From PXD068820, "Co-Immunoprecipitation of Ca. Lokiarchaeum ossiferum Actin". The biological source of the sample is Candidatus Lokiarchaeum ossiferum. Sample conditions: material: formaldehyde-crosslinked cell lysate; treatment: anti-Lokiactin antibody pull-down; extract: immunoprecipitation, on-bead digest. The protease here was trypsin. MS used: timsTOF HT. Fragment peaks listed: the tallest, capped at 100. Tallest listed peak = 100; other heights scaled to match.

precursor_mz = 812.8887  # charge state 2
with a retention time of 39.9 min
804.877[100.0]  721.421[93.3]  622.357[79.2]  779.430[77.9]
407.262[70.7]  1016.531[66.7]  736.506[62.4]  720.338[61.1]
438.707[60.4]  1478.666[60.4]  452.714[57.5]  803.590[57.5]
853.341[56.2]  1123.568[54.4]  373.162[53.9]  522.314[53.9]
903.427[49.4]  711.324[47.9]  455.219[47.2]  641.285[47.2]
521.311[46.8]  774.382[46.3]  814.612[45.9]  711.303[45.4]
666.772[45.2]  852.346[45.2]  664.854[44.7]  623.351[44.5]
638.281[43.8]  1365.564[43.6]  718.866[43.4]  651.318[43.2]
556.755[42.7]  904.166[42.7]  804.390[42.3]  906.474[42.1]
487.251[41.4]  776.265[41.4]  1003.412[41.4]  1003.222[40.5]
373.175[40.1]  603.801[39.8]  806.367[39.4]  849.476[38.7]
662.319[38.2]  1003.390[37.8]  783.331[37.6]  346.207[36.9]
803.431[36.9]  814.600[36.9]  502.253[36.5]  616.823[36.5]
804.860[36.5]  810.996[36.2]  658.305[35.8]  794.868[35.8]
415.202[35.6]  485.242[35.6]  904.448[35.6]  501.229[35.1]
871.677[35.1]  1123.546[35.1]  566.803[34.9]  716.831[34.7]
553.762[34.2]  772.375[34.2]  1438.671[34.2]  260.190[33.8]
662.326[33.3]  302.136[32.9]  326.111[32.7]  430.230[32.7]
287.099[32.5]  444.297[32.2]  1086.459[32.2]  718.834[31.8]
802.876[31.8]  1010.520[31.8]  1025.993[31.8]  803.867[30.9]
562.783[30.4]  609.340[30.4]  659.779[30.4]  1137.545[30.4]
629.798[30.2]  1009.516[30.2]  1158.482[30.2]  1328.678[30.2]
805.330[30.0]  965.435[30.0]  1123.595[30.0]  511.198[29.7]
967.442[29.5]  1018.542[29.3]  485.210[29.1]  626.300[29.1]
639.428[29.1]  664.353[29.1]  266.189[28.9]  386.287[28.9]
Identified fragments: y3 +FIK = 407.262, y4 +N = 521.311, y5 +T = 622.357, y6 +V = 721.421, y7 +Q = 849.476, y8 +C[+57.0215] = 1009.516, y9 +N = 1123.546, y11²⁺ +AE = 662.319, y12 +D = 1438.671, b3 +SVD = 302.136, b4 +A = 373.175, b9 = 1003.412, b12 +TNF = 1365.564, b13 +I = 1478.666, y9-NH3²⁺ = 553.762, y12-NH3²⁺ = 711.324, b10-H2O = 1086.459, precursor-H2O²⁺ = 803.867, y8 13C = 1010.520
Peptide: SVDAENC[+57.0215]QVTNFIK, 99%
PTMs: carbamidomethylation on C7; Molecular formula: C68H109N19O25S; Calculated mass: 1623.7563 Da; Mass error: +4.0 ppm; Intensity explained: 21%; Bonds covered: 12 of 13; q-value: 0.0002; Source protein: Protein GrpE (NEF87_004109, A0ABY6HZ34); Species: Candidatus Lokiarchaeum; Neutral mass: 1623.763 Da; Residues the ladder does not order: S1-V2